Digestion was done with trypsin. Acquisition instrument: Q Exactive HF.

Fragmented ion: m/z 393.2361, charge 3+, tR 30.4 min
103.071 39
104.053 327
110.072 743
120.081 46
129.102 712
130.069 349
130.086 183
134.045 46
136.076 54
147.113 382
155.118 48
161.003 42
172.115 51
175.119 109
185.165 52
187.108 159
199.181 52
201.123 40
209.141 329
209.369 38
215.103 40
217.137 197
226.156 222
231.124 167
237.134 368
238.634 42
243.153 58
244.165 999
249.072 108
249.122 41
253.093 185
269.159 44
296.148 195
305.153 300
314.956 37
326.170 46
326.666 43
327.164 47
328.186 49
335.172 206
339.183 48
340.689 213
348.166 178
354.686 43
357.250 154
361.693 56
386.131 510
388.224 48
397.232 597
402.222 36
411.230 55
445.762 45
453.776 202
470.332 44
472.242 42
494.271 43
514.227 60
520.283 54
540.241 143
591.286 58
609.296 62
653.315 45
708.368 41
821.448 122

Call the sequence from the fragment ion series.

In neutral form, the 3+ precursor at m/z 393.2361 has a mass of 1176.686 Da.

Series: y; read from: C-terminus; start: water plus a proton (19.018):
y1 147.113: +128.095 = K
y2 244.165: +97.052 = P
y3 357.250: +113.085 = L/I
y4 470.332: +113.082 = L/I
From the last y ion to the whole peptide (MH+): 707.36 = a stretch of undetermined residues

b ions: N-terminus first, starting mass one proton (1.007):
b2 237.134: +236.127 = a gap that may be H + V (this step gives no order)
b4 494.271: +257.137 = a gap that may be E + K, or R + T (this step gives no order)
b5 609.296: +115.025 = D
b6 708.368: +99.072 = V
b7 821.448: +113.080 = L/I
Gap between the last b ion and the whole peptide (MH+, less water): 338.24 = a stretch of undetermined residues

Putting the steps together: [236.127][257.137]DVLLPK. This is not a full sequence. L = Leu or Ile.

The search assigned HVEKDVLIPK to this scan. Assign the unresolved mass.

Gap 236.127 -> HV (236.127)
Gap 257.137 -> EK (257.138)
The whole peptide comes to 1176.687 Da, against 1176.686 measured.

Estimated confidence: near certain, 99%
Fragment assignments:
244.17 → y2
110.07 → imm H
129.10 → y1-H2O
147.11 → y1
237.13 → b2
209.14 → a2
305.15 → b5++
226.16 → y2-H2O
296.15 → b5-H2O++
130.09 → y1-NH3
348.17 → b3-H2O
187.11 → internal DV-CO
357.25 → y3
821.45 → b7
609.30 → b5
591.29 → b5-H2O
411.23 → b7++
328.19 → internal DVL
470.33 → y4
354.69 → b6++
494.27 → b4
238.63 → b4-H2O++
472.24 → internal VEKD
708.37 → b6
215.10 → internal DV
402.22 → b7-H2O++